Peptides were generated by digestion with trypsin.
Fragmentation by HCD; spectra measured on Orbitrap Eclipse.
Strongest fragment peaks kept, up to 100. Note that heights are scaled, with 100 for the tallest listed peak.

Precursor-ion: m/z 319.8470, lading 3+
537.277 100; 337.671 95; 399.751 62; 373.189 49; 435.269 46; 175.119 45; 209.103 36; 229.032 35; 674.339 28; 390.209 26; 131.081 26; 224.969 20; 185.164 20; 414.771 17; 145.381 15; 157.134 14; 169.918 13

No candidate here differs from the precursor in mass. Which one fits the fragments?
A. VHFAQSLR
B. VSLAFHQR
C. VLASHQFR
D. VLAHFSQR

Choose D, VLAHFSQR.

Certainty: 0.99
Fragment assignments: y1 (175.119); a2 (185.164); int. AH (209.103); y5++ (337.671); y6++ (373.189); y3 (390.209); y4 (537.277); y5 (674.339)